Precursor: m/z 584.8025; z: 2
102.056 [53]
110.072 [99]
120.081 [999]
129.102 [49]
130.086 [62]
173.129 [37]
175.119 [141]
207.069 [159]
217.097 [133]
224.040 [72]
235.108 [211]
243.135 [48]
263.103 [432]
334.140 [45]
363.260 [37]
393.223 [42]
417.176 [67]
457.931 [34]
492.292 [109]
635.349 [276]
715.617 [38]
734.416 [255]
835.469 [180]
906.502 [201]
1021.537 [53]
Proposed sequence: FDATVE[Methyl]VAFR [90%]
Mods: methylation on E6
From protein: Large ribosomal subunit protein uL1 (rplA, Q06797)
Protein positions: 38-47
Measured neutral mass: 1167.590 Da
Stretches of unproven order: A8-F9
Fragment ions:
102.056 [53] <none>
110.072 [99] <none>
120.081 [999] <imm F>
129.102 [49] <none>
130.086 [62] <none>
173.129 [37] <none>
175.119 [141] <y1>
207.069 [159] <none>
217.097 [133] <none>
224.040 [72] <none>
235.108 [211] <a2>
243.135 [48] <VE[Methyl] internal>
263.103 [432] <b2>
334.140 [45] <b3>
363.260 [37] <none>
393.223 [42] <y3>
417.176 [67] <b4-H2O>
457.931 [34] <none>
492.292 [109] <y4>
635.349 [276] <y5>
715.617 [38] <none>
734.416 [255] <y6>
835.469 [180] <y7>
906.502 [201] <y8>
1021.537 [53] <y9>

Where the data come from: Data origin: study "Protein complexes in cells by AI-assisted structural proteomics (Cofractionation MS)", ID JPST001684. The sample material stems from Bacillus subtilis subsp. subtilis str. 168. Sample details: strain: 168. Proteins were proteolysed with trypsin. The data come from Q Exactive.